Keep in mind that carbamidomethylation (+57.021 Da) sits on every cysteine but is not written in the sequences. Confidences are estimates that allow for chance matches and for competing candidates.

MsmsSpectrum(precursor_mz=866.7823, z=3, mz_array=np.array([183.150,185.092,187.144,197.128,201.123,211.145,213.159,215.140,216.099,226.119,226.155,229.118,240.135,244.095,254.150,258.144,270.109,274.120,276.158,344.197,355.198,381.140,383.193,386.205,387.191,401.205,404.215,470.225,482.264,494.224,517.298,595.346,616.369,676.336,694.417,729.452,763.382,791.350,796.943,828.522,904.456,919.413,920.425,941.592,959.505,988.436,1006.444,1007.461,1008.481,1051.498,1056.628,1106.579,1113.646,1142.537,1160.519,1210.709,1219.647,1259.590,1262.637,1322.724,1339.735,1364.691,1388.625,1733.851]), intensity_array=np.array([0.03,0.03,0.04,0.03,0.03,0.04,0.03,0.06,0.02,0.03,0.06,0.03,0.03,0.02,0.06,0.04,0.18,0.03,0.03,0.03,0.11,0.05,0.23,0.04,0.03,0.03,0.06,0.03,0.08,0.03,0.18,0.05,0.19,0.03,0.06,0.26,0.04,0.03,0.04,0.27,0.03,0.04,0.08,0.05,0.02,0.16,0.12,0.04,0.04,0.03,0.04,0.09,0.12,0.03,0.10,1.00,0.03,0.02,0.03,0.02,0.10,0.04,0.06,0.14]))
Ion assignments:
- 185.092: internal-SP
- 187.144: a2
- 197.128: b2-H2O
- 201.123: internal-VE-CO
- 213.159: internal-IV
- 215.140: b2
- 216.099: internal-QS
- 229.118: internal-VE
- 244.095: internal-DQ
- 254.150: internal-PGV
- 258.144: y2-H2O
- 270.109: internal-PGD
- 276.158: y2
- 344.197: b3-H2O
- 383.193: internal-PGVE
- 386.205: y3-H2O
- 387.191: y3-NH3
- 404.215: y3
- 482.264: internal-PGDIV
- 517.298: y4
- 595.346: internal-PGDIVL
- 616.369: y5
- 676.336: b7
- 729.452: y6
- 791.350: b8
- 796.943: y15²⁺
- 828.522: y7
- 919.413: b9
- 941.592: y8
- 988.436: b10-H2O
- 1006.444: b10
- 1056.628: y9
- 1113.646: y10
- 1160.519: b12
- 1210.709: y11
- 1259.590: b13
- 1322.724: y12-NH3
- 1339.735: y12
- 1388.625: b14
Peptide matches: {"ITFGGEADQSPGVEPGDIVLVLQEK": 0.99}
Elemental formula: C115H184N28O40
Calculated mass: 2597.3225 Da
Mass error: +1.0 ppm
Bonds covered: 17 of 24
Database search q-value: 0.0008
Protein match: DnaJ homolog subfamily A member 2 (dnaja2a, Q7ZUP5)
Precursor neutral mass: 2597.325 Da

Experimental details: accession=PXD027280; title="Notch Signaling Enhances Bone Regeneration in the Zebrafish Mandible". Species sampled: Danio rerio. Experimental condition: material: regenerating mandible tissue. Digested with trypsin. The mass spectrometer was Q Exactive HF. Processing: isotope clusters collapsed and converted to charge 1; other peaks left as measured.